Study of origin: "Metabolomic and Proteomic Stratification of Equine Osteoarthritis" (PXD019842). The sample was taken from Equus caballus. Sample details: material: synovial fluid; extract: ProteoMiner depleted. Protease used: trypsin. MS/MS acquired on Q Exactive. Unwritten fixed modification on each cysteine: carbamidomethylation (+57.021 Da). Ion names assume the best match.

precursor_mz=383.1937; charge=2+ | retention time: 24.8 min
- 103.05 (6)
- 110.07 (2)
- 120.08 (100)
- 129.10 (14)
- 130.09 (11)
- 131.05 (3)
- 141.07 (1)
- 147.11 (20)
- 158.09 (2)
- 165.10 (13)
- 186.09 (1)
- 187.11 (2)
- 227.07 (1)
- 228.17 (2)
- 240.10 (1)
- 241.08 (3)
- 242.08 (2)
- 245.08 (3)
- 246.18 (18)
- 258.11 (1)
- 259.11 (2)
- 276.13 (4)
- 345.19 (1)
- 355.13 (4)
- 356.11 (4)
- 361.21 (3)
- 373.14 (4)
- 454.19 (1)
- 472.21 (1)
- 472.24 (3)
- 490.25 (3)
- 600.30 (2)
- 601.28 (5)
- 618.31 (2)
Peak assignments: 147.11: y1 +K | 246.18: y2 +V | 361.21: y3 +D | 490.25: y4 +E | 276.13: b3 +GFA | 129.10: y1-H2O | 130.09: y1-NH3 | 228.17: y2-H2O | 472.24: y4-H2O | 227.07: ED-H2O internal | 245.08: ED internal | 120.08: imm. F
Rank 1: GFAEDVK (prob. 80%) / FGAEDVK (prob. 15%)